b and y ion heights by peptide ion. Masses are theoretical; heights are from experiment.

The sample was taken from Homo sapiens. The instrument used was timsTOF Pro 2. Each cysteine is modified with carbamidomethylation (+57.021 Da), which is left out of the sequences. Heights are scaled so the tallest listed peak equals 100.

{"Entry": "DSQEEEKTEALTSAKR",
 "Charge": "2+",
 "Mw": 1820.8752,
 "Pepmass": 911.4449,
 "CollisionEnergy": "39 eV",
 "mz": [461.28,562.33,589.21,718.25,746.45,846.35,875.49,976.54,1076.44,1147.47,1260.56,1647.77],
 "intensity": [59.08,100.00,56.05,93.95,75.78,77.29,74.22,53.03,48.49,19.70,34.84,72.71],
 "ann": ["y4","y5","b5","b6","y7","b7","y8","y9","b9","b10","b11","b15"]}

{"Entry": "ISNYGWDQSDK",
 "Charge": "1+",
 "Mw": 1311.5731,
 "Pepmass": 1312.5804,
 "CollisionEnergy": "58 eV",
 "mz": [349.17,477.23,592.26,721.33,778.34,835.36,836.36,964.42,998.42,1112.46,1166.47,1199.50],
 "intensity": [86.67,57.32,100.00,14.66,75.98,61.33,70.65,69.34,64.01,49.34,30.66,65.33],
 "ann": ["y3","y4","y5","b6","y6","y7","b7","b8","y8","y9","b10","y10"]}

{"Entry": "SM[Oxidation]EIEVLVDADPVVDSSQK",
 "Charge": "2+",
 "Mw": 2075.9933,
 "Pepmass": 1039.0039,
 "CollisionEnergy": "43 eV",
 "mz": [362.20,364.12,449.24,477.20,564.26,606.24,663.33,705.31,818.40,859.45,917.46,974.48,1032.49,1045.52,1103.53,1160.54,1218.56,1259.61,1372.70,1471.76],
 "intensity": [20.18,55.96,41.28,60.55,9.17,72.46,37.62,100.00,89.01,50.44,47.71,50.44,50.44,66.99,44.04,19.26,28.44,65.14,44.95,23.85],
 "ann": ["y3","b3","y4","b4","y5","b5","y6","b6","b7","y8","b8","y9","b9","y10","b10","y11","b11","y12","y13","y14"]}

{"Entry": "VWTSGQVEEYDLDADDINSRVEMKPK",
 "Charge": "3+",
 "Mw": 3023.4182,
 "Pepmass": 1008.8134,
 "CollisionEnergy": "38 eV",
 "mz": [286.15,387.20,601.34,659.31,758.38,1134.03,1261.57,1276.10,1319.62,1370.14],
 "intensity": [58.74,57.71,50.54,22.68,55.66,100.00,44.34,55.66,32.98,29.91],
 "ann": ["b2","b3","y10^2+","b6","b7","y19^2+","b22^2+","y22^2+","y23^2+","y24^2+"]}

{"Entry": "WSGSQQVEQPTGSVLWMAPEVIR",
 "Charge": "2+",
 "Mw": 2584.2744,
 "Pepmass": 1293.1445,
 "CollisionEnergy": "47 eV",
 "mz": [516.31,613.37,684.40,1001.52,1030.46,1213.68],
 "intensity": [86.96,31.88,17.40,100.00,44.92,71.00],
 "ann": ["y4","y5","y6","y8","b9","y10"]}

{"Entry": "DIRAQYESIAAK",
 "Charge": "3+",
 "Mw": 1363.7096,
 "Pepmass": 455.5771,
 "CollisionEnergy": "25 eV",
 "mz": [218.15,289.19,374.19,385.22,391.21,402.27,455.24,456.26,489.30,490.76,568.81,574.29,584.32,618.35,625.35,747.38,781.41,876.42,963.45,980.50,1076.54],
 "intensity": [40.11,58.11,35.94,35.94,43.12,13.17,45.51,6.59,95.21,43.12,82.62,40.72,100.00,85.01,43.70,70.65,44.92,91.60,45.51,13.17,23.35],
 "ann": ["y2","y3","b6^2+","b3","y7^2+","y4","y8^2+","b4","y5","y9^2+","y10^2+","b10^2+","b5","y6","y11^2+","b6","y7","b7","b8","y9","b9"]}

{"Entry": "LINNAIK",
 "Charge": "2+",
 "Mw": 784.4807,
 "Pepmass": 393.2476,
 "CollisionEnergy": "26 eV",
 "mz": [227.18,260.20,331.23,341.22,445.28,455.26,526.30,559.32,672.40],
 "intensity": [10.35,8.65,8.28,4.87,9.63,6.82,10.23,90.87,100.00],
 "ann": ["b2","y2","y3","b3","y4","b4","b5","y5","y6"]}